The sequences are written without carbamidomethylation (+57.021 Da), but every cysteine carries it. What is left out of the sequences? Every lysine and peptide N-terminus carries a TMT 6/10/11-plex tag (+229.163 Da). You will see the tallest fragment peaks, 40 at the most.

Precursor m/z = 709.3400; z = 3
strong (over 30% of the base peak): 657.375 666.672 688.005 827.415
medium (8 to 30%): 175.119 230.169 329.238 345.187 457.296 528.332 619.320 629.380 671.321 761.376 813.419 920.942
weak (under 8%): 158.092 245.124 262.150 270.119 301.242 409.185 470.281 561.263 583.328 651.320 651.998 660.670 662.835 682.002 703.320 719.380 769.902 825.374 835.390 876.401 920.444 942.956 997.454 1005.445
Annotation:
y1: 175.119
y2: 262.150
y3: 409.185
y7: 825.374
b1: 329.238
b2: 457.296
b3: 528.332
b4: 657.375
b9^2: 651.320
y1-NH3: 158.092
y2-NH3: 245.124
y3-CH4SO: 345.187
y5-CH4SO: 561.263
y7-CH4SO: 761.376
y8-CH4SO: 876.401
y9-CH4SO: 1005.445
a1: 301.242
a4: 629.380
precursor-CH4SO^3: 688.005
tag ion: 230.169
Likeliest peptide: VQAEPM[Oxidation]REDSITDM[Oxidation]SR
ID confidence: very strong
Mods: oxidation on M6 and oxidation on M14 | Calculated monoisotopic mass: 2124.9983 Da | Error: -0.0 ppm | Explained intensity: 46% | Bond coverage: 8 of 15 | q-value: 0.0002 | From protein: Calcium-dependent protein kinase (CHLRE_19g750597v5, A0A2K3CND8) | Order taken from the database: P5-D9, S10-D13

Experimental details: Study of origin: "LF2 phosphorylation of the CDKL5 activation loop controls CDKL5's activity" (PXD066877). Biological source: Chlamydomonas reinhardtii. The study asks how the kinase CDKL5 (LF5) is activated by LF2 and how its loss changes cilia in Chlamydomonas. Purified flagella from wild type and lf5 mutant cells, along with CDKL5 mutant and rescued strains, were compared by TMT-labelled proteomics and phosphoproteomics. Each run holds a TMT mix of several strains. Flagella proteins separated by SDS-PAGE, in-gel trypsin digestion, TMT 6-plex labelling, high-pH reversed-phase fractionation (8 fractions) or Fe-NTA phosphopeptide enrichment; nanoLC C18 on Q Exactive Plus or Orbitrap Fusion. Conditions of this sample: method: TMT 6-plex, Q Exactive Plus. Peptides were produced with trypsin as the protease. The fragments were produced by HCD.